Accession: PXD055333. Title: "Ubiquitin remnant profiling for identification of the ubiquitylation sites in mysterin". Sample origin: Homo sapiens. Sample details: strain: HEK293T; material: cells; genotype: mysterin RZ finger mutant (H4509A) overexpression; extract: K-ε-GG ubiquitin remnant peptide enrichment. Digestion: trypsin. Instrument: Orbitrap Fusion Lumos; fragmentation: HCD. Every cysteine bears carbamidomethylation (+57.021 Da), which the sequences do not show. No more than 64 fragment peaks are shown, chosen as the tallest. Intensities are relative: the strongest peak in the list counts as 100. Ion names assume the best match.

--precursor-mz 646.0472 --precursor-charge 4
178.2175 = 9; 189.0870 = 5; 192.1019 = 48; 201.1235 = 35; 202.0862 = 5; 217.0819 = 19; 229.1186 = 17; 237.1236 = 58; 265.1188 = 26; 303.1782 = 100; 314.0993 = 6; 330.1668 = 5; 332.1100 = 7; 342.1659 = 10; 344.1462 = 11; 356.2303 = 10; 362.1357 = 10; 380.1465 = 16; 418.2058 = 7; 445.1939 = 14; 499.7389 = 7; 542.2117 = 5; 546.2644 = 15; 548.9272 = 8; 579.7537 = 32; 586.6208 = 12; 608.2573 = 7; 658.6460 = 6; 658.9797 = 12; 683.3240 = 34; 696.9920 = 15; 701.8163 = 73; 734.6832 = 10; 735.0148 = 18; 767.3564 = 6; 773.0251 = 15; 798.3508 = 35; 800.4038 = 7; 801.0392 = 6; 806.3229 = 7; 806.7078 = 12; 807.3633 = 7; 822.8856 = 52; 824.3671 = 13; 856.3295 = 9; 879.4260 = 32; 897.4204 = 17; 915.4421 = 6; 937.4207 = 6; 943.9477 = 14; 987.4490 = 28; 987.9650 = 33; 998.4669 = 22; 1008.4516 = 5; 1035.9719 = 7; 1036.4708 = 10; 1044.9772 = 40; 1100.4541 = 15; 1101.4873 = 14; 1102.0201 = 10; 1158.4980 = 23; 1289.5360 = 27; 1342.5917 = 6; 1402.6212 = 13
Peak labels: 303.1782 [y2+ +QR], 418.2058 [y3+ +D], 546.2644 [y4+ +Q], 683.3240 [y5+ +H], 342.1659 [y5++], 798.3508 [y6+ +D], 897.4204 [y7+ +V], 998.4669 [y8+ +T], 499.7389 [y8++], 1158.4980 [y9+ +C], 579.7537 [y9++], 1289.5360 [y10+ +M], 1402.6212 [y11+ +I], 701.8163 [y11++], 822.8856 [y12++ +K[GG]], 548.9272 [y12+++], 879.4260 [y13++ +L], 586.6208 [y13+++], 943.9477 [y14++ +E], 658.6460 [y15+++ +S], 1044.9772 [y16++ +D], 696.9920 [y16+++], 734.6832 [y17+++ +L], 773.0251 [y18+++ +D], 806.7078 [y19+++ +T], 265.1188 [b2+ +YT], 380.1465 [b3+ +D], 608.2573 [b5+ +LD], 937.4207 [b8+ +SEL], 1035.9719 [y16-H2O++], 1036.4708 [y16-NH3++], 362.1357 [b3-H2O+], 806.3229 [b7-H2O+], 237.1236 [a2+], 189.0870 [int(TD-CO)], 201.1235 [int(TV)], 217.0819 [int(TD)], 229.1186 [int(DL)], 314.0993 [int(DSE-H2O)], 330.1668 [int(TDL)], 332.1100 [int(DSE)], 344.1462 [int(DLD)], 356.2303 [int(LK[GG])], 445.1939 [int(TDLD)], 658.9797 [y15+++ 13C], 735.0148 [y17+++ 13C]
Interpretation: YTDLDSELK[GG]IMCTVDHQDQR
Confidence: 0.99
Modified residues: a diglycine remnant of ubiquitin on K9 | Calculated mass: 2580.1585 Da | Explained intensity: 80% | Bond coverage: 18 of 19 | Species: Homo sapiens | Measured neutral mass: 2580.160 Da